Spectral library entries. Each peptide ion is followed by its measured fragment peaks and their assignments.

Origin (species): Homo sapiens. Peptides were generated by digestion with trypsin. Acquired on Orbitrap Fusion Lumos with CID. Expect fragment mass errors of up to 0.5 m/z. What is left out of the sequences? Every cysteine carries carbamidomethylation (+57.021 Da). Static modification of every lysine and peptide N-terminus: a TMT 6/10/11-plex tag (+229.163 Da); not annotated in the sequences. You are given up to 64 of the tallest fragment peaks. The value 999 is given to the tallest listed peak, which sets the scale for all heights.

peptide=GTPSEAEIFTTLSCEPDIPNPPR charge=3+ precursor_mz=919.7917
(580.34 999) = y5,
(1089.67 719) = b18(2+),
(729.94 375) = b12-18(2+),
(905.53 284) = y8,
(664.33 241),
(1852.89 224) = b15,
(782.49 222) = b13(2+),
(1476.80 204) = b12,
(1014.58 188) = b8,
(1194.76 177) = y10 or b20(2+),
(369.26 175) = y3,
(1161.60 150) = b9,
(901.67 122) = b7,
(1034.60 118) = y9,
(673.38 115) = a5 or b11-18(2+),
(702.15 113),
(1281.61 113) = y11,
(581.29 104) = y5 M+1,
(1262.67 102) = b10,
(1080.69 95) = b18-18(2+),
(1363.78 93) = b11,
(1033.02 89) = b17(2+),
(898.51 87),
(1723.89 69) = b14,
(1075.77 66),
(739.08 62) = b12(2+),
(907.48 59),
(1477.78 57),
(897.06 54),
(326.22 49),
(982.66 48),
(693.51 47) = y6,
(906.51 46) = y8 M+1,
(1109.93 44),
(1164.59 43),
(1017.49 42) = y9-17,
(881.56 41),
(892.62 41),
(631.79 40),
(589.23 38),
(888.05 37),
(852.62 37),
(769.68 36),
(730.71 36),
(1138.32 35) = b19(2+),
(507.72 33),
(1015.64 33) = b8 M+1,
(1186.56 33),
(1263.86 31) = b10 M+1,
(1563.79 31) = b13,
(674.26 31),
(997.22 30),
(862.69 30) = b14(2+),
(815.33 30),
(876.09 30),
(694.48 29),
(889.69 29),
(848.39 28),
(834.14 28),
(1853.96 28) = b15 M+1,
(927.20 27) = b15(2+),
(885.08 27),
(1071.02 27),
(818.95 26)
Estimated probability: 99%

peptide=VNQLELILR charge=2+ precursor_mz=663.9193
(514.36 999) = y4,
(655.80 531) = precursor-17(2+),
(814.51 528),
(999.66 456),
(927.60 361),
(1040.72 348),
(813.49 347) = b5,
(1170.78 299),
(1169.77 291),
(640.45 289),
(1153.76 275),
(515.38 233) = y4 M+1,
(1172.76 216),
(926.60 177) = b6,
(1173.71 175),
(1171.76 170),
(529.02 167),
(230.20 156),
(1098.77 142),
(998.66 132) = y8,
(643.48 132) = y5,
(571.46 125) = b3,
(770.85 114),
(1039.74 114) = b7,
(329.21 114) = b1,
(407.55 97),
(634.43 95),
(301.30 87) = a1,
(646.21 85),
(534.61 85),
(759.11 81),
(757.55 80),
(885.57 79),
(685.48 79),
(572.38 77),
(684.42 76) = b4,
(1152.76 75) = b8,
(473.31 63),
(644.39 63) = y5 M+1,
(271.14 61) = y2-17,
(464.05 55),
(376.30 54),
(771.57 52),
(652.65 52),
(642.61 51),
(443.34 50) = b2,
(478.06 48),
(756.52 45) = y6,
(600.43 44),
(342.90 43),
(330.23 41),
(884.61 40) = y7,
(982.61 38),
(641.62 35),
(451.15 35),
(815.54 34),
(475.37 34),
(547.00 34),
(799.55 32),
(398.86 31),
(647.82 31),
(474.37 30),
(623.79 28),
(520.62 28)
Estimated probability: 99%